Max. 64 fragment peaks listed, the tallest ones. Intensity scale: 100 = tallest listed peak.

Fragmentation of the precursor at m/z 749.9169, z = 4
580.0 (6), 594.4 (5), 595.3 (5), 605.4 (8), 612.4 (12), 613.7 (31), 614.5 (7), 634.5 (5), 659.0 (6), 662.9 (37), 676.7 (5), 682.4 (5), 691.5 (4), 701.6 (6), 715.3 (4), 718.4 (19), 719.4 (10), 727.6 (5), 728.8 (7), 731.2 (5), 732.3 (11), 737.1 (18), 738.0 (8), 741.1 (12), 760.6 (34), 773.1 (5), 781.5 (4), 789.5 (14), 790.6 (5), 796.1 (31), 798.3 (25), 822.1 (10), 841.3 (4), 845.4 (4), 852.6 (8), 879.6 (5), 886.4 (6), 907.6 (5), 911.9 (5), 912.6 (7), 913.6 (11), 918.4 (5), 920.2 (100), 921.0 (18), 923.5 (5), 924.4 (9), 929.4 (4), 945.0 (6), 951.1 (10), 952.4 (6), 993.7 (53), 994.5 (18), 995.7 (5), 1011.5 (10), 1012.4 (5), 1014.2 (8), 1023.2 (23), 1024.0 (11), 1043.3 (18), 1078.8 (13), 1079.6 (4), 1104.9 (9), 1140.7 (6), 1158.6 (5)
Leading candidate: LNTIAVTQAVFPVVAAVHAAAYAIDETLK [0.99]
Modifications: none; Formula: C138H222N34O40; Mass error: +0.1 ppm; Bonds covered: 12 of 28
Assigned peaks: 920.2 (y18++), 993.7 (y19++), 662.9 (y19+++), 613.7 (y18+++), 796.1 (y23+++), 1023.2 (b21++), 718.4 (y6), 1043.3 (y20++), 737.1 (y14++), 789.5 (y7), 1078.8 (y21++), 612.4 (b6), 1011.5 (b10), 822.1 (y16++), 719.4 (y6 M+1), 1104.9 (b22++), 852.6 (y25+++), 1014.2 (b21-H2O++), 605.4 (y5), 912.6 (b9), 595.3 (b6-NH3), 594.4 (b6-H2O), 790.6 (y7 M+1), 1158.6 (b11), 1012.4 (b10 M+1)

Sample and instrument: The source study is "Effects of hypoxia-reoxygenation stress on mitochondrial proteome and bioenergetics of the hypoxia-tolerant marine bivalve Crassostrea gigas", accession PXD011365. The sample derives from Magallana gigas. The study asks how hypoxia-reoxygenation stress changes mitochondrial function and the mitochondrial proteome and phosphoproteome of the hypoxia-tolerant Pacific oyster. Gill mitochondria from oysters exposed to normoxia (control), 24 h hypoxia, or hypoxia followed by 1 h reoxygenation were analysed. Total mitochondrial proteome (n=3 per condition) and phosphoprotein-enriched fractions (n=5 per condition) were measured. The sample: material: gill mitochondria; extract: phosphoprotein-enriched mitochondrial proteins. The proteins had been digested by trypsin. Fragment m/z values are accurate only to about 0.5.